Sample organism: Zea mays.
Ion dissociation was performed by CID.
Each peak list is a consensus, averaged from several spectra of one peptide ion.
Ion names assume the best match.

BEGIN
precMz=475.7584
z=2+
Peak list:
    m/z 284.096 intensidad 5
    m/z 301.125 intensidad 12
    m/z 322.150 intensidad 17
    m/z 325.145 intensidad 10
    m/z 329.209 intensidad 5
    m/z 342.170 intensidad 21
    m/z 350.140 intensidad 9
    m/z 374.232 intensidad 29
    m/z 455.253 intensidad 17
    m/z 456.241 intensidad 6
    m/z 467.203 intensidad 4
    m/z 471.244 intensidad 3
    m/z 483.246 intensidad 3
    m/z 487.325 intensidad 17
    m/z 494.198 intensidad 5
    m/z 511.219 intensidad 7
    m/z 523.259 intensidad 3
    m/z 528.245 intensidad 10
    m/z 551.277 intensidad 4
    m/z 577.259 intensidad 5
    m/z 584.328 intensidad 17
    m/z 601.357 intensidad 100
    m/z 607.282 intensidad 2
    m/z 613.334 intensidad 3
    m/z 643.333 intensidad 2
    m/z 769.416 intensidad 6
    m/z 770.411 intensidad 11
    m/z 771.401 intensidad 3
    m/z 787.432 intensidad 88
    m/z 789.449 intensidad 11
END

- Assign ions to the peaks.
  374.232	y3+
487.325	y4+
601.357	y5+
787.432	y6+
350.140	b2+
577.259	b4+
584.328	y5-NH3+
770.411	y6-NH3+
322.150	a2+
301.125	internal WN
342.170	internal NIN
455.253	internal NINL
528.245	internal WNIN

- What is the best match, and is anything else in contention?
  1. YWNINLK: 99%